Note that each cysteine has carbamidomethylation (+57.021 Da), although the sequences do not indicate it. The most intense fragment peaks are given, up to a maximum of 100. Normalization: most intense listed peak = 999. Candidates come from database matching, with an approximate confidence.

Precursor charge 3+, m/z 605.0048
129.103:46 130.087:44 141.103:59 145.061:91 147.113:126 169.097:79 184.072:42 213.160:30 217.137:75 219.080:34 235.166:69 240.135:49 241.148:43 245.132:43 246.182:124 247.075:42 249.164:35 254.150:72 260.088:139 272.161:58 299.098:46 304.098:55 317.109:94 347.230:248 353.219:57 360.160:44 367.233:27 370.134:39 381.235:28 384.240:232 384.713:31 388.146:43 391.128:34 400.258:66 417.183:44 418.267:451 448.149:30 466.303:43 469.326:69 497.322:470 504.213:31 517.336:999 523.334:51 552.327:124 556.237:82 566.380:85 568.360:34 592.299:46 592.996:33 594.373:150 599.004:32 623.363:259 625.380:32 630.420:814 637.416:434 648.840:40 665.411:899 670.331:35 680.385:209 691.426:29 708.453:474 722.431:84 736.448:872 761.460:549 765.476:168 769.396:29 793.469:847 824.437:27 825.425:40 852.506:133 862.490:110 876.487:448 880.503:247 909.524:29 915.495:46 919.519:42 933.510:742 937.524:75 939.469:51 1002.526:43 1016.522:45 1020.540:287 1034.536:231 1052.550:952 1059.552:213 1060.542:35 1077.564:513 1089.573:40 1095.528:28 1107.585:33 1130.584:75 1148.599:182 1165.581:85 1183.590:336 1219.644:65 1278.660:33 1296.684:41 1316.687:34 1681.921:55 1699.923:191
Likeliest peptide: LNRLPAAGSGDMIVATVK
Match confidence: confident, 99%
Modified residues: none
Calculated monoisotopic mass: 1811.9928 Da
Share of listed intensity explained: 90%
Cleavages seen: 16 of 17
Protein match: Large ribosomal subunit protein uL14 (LOC118279949, Q962Y9)
Location: 49-66
Precursor neutral mass: 1811.993 Da
Peak annotations: y1-H2O (129.103), y1-NH3 (130.087), internal PA-CO (141.103), internal GS (145.061), y1 (147.113), internal PA (169.097), internal IV (213.160), internal MI-CO (217.137), internal DM-CO (219.080), internal PAA (240.135), internal MI (245.132), y2 (246.182), internal DM (247.075), b4++ (249.164), internal VAT-H2O (254.150), internal SGD (260.088), internal VAT (272.161), internal GDM (304.098), internal GSGD (317.109), y3 (347.230), internal LPAA (353.219), internal DMI (360.160), y7++ (381.235), b3 (384.240), internal SGDM (391.128), y4-H2O (400.258), internal GDMI (417.183), y4 (418.267), a4 (469.326), b4 (497.322), y5 (517.336), a5 (566.380), b12++ (592.299), b5 (594.373), prec-H2O+++ (599.004), y6 (630.420), a6 (637.416), b13++ (648.840), b6 (665.411), a7 (708.453), b7 (736.448), y7 (761.460), a8 (765.476), b8 (793.469), a9 (852.506), b9-H2O (862.490), y8 (876.487), b9 (880.503), a10 (909.524), y9-H2O (915.495), b10-H2O (919.519), y9 (933.510), b10 (937.524), y10-H2O (1002.526), y10 (1020.540), b11-H2O (1034.536), b11 (1052.550), y11-H2O (1059.552), y11-NH3 (1060.542), y11 (1077.564), y12-H2O (1130.584), y12 (1148.599), b12-H2O (1165.581), b12 (1183.590), y13 (1219.644), b13-H2O (1278.660), b13 (1296.684), y14 (1316.687), y17-H2O (1681.921), y17 (1699.923)

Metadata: Species listed for the study: Spodoptera frugiperda and Trichoplusia ni. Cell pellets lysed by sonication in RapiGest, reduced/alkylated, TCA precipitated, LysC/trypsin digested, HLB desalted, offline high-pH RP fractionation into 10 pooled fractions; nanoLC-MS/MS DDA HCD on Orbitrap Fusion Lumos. Conditions of this sample: strain: High Five; material: cells; extract: tryptic peptides, high pH reversed-phase prefractionated; method: MaxQuant Andromeda peak list, HCD FTMS. The proteins were cleaved with trypsin. Fragments with a clear isotope pattern were recalculated as singly charged ions.